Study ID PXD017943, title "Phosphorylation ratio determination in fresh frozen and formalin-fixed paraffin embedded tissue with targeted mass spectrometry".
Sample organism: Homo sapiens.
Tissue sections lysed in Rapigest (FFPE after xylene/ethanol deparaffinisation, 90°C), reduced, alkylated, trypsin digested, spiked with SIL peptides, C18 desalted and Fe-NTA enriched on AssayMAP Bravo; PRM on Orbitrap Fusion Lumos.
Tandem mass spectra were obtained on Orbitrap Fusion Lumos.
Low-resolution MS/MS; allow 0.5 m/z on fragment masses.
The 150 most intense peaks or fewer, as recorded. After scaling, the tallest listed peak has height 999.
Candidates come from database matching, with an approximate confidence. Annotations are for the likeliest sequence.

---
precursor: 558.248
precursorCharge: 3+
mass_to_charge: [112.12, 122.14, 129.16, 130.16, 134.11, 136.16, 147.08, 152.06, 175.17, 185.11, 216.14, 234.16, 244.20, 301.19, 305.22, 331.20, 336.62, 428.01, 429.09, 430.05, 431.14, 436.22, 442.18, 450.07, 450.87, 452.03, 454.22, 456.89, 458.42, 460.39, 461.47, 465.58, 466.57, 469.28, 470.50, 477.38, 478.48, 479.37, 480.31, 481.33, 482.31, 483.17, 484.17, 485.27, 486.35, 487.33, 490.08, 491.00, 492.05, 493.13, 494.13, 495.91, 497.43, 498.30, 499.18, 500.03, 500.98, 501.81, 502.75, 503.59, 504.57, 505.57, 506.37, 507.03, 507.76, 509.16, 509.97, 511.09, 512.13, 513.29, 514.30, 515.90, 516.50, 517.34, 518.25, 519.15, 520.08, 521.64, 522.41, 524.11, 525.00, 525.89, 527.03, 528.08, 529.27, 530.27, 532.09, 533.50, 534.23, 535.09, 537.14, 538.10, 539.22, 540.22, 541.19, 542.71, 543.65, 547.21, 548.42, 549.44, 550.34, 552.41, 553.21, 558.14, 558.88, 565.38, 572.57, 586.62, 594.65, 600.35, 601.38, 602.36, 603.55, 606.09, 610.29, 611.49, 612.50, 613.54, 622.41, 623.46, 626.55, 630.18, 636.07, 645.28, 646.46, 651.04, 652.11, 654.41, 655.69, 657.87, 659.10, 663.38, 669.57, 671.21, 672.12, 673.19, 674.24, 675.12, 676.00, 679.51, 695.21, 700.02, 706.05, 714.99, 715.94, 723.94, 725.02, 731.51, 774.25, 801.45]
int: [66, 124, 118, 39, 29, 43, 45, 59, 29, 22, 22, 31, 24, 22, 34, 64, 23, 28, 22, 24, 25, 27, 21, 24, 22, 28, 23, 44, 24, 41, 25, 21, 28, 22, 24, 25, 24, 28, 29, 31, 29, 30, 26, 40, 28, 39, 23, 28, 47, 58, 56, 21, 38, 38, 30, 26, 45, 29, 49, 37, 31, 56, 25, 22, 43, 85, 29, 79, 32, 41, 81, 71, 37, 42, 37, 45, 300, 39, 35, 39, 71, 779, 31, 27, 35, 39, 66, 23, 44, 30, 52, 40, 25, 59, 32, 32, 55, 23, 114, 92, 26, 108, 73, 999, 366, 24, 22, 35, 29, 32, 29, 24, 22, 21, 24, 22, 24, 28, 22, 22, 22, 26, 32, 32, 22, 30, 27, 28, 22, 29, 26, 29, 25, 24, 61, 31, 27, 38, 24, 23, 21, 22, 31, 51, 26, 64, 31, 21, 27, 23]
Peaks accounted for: 129.16 y1-H2O | 147.08 y1 | 234.16 y2 | 305.22 y3 | 514.30 y5-H2O | 515.90 y13(3+) | 525.89 precursor-H3PO4(3+) | 552.41 precursor-H2O(3+) | 645.28 b5 | 723.94 y13-H3PO4(2+)
First choice: KEEEEEEAS[Phospho]KVASK
Probability: 95%
Other possibilities: none found
Modified residues: phosphorylation on S9; Molecular formula: C65H110N17O32P; Explained intensity: 17%; Bond coverage: 5 of 13; Organism: Homo sapiens